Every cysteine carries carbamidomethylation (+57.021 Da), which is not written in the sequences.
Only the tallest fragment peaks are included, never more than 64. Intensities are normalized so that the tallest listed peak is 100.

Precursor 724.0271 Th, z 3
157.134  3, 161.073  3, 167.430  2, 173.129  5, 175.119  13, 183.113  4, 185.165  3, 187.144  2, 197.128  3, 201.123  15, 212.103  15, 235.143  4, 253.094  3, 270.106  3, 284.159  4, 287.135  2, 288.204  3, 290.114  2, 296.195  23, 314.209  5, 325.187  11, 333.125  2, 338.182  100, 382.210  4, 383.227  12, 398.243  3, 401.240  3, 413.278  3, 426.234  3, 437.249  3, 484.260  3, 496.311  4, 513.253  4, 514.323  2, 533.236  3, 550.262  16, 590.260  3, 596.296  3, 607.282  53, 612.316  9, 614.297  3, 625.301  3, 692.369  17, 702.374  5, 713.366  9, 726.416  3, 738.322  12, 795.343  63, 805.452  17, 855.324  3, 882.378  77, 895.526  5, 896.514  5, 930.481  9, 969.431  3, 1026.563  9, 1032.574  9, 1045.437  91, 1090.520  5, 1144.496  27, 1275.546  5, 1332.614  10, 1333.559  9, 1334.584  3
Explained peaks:
m/z 175.119: y1
m/z 338.182: y2
m/z 550.262: y4
m/z 607.282: y5
m/z 738.322: y6
m/z 795.343: y7
m/z 882.378: y8
m/z 1045.437: y9
m/z 1144.496: y10
m/z 1275.546: y11
m/z 201.123: b2
m/z 314.209: b3
m/z 413.278: b4
m/z 514.323: b5
m/z 895.526: b9
m/z 1026.563: b10
m/z 533.236: y4-NH3
m/z 590.260: y5-NH3
m/z 183.113: b2-H2O
m/z 296.195: b3-H2O
m/z 496.311: b5-H2O
m/z 173.129: a2
m/z 212.103: internal-PN
m/z 270.106: internal-GPD
m/z 325.187: internal-PNI
m/z 333.125: internal-SGMG
m/z 382.210: internal-PNIG
m/z 401.240: internal-SLVT
m/z 426.234: internal-TPNI
m/z 612.316: internal-PNIGMV
Possible peptides:
1. ISLVTPNIGMVYSGMGPDYR (secure)
Elemental formula: C96H152N24O29S2
Theoretical neutral mass: 2169.0598 Da
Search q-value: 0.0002
Measured neutral mass: 2169.059 Da
Residues the ladder does not order: I1-S2, P6-G9, P17-D18

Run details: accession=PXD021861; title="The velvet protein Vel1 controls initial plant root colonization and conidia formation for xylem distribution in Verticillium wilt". The sample under study is from Verticillium dahliae JR2. Recorded for this sample: strain: JR2; material: mycelium; medium: potato dextrose medium; time: 72 h growth; extract: GFP-Trap affinity pull-down. Peptides were produced with trypsin as the protease. Mass spectrometer used: Q Exactive HF. Charge deconvolution was applied to those fragments whose charge was readable.